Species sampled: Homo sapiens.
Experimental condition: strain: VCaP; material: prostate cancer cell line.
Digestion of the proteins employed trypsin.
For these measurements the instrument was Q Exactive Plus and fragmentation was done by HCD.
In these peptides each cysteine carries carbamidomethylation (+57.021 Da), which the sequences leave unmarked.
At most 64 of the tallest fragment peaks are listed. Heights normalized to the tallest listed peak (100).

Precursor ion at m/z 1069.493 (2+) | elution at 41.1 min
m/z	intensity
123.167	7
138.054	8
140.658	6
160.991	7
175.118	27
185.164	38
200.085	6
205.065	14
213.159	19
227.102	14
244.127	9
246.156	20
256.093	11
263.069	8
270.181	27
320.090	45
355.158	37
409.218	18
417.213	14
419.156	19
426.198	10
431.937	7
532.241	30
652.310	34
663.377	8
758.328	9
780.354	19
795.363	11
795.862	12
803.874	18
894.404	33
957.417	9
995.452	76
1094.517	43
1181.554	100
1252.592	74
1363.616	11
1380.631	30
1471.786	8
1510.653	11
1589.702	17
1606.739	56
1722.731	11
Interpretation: LVGM[Oxidation]DPEQASVTNQNEYAR
Confidence: very strong, 99%
Could also be: n/a
Modified residues: oxidation on M4 | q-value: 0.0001 | Organism: Homo sapiens | Measured neutral mass: 2136.971 Da
Peak annotations:
175.12 y1+
185.16 a2+
205.07 int(GM[Oxidation])
213.16 b2+
227.10 int(PE)
246.16 y2+
263.07 int(M[Oxidation]D)
270.18 b3+
320.09 int(GM[Oxidation]D)
355.16 int(PEQ)
409.22 y3+
417.21 b4+
419.16 int(VGM[Oxidation]D)
426.20 int(PEQA)
532.24 b5+
652.31 y5+
758.33 b7+
780.35 y6+
795.36 y14-NH3++
795.86 y14-NH3++ 13C
803.87 y14++
894.40 y7+
995.45 y8+
1094.52 y9+
1181.55 y10+
1252.59 y11+
1363.62 y12-NH3+
1380.63 y12+
1589.70 y14-NH3+
1606.74 y14+